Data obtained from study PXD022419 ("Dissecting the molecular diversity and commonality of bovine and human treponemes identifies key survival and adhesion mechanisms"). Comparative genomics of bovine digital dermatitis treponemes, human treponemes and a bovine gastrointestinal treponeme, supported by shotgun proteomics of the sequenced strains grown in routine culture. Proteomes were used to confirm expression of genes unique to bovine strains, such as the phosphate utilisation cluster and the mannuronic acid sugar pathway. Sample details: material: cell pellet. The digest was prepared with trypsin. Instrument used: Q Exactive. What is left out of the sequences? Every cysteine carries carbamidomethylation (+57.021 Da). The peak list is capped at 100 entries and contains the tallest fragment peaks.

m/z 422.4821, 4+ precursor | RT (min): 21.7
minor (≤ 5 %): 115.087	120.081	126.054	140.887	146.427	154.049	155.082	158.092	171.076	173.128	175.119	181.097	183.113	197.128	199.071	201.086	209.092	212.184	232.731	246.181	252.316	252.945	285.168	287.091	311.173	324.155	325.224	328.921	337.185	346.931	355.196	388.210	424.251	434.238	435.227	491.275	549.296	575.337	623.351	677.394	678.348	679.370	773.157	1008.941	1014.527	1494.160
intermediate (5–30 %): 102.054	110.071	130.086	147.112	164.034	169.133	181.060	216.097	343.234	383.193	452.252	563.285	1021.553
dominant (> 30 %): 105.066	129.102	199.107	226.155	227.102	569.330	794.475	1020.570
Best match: SQPEPKPEPKPEPVK (confident)
Modifications: none
Calculated mass: 1685.8988 Da
Share of listed intensity explained: 50%
Backbone bonds with an ion: 7 of 14
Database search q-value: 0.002
Protein match: Treponemal membrane protein A (HMPREF9195_01440, A0AA87NPU8)
Protein positions: 26-40
Order taken from the database: S1-Q2, P3-K6, P7-E8, P9-K10, P11-E12
Interpreted peaks: imm E 102.054, y1-H2O+ 129.102, y1-NH3+ 130.086, y1+ 147.112, b2-NH3+ 199.071, b2+ 216.097, y2+ 246.181, y5++ 285.168, internal-PEP 324.155, y3-H2O+ 325.224, internal-EPK-H2O 337.185, y3+ 343.234, internal-EPK 355.196, internal-PEPK 452.252, y13+++ 491.275, y5+ 569.330, internal-PKPEPK 677.394, internal-PEPKPE 678.348, y12-NH3++ 679.370, y7+ 794.475, y9+ 1020.570